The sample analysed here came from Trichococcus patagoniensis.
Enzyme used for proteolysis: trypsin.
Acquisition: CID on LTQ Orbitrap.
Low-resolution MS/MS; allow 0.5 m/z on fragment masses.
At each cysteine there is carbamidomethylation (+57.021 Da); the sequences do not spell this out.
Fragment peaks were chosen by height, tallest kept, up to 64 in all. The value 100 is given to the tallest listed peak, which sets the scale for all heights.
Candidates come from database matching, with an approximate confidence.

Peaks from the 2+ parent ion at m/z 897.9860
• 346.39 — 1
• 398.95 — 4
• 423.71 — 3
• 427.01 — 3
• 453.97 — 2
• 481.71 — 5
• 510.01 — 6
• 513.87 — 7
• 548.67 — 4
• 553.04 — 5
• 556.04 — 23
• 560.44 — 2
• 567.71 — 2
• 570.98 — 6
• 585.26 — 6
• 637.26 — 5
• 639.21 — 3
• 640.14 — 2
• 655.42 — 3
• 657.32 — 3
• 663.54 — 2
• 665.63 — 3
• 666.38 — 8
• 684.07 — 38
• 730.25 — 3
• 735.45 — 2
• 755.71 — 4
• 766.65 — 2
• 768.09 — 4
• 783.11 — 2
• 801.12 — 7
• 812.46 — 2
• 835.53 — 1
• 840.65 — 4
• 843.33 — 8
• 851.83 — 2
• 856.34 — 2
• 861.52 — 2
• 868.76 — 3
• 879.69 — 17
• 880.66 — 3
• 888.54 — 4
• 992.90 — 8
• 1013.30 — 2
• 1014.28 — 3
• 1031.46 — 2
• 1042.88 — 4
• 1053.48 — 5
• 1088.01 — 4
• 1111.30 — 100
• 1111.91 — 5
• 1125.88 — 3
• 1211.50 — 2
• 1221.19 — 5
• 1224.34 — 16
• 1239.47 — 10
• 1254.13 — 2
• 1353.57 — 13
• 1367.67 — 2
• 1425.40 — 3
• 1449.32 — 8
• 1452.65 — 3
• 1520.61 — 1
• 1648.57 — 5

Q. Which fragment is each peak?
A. 1111.30 y10; 684.07 b7; 556.04 y5; 1224.34 y11; 1353.57 y12; 1239.47 b12; 1449.32 b14; 570.98 b6; 637.26 y6-H2O; 1221.19 b12-H2O; 1648.57 b16; 553.04 b6-H2O; 1014.28 y9; 1452.65 y13; 1520.61 b15

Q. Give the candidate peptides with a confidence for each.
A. GDLGVEIPTEEVPIAQK
How sure: 99%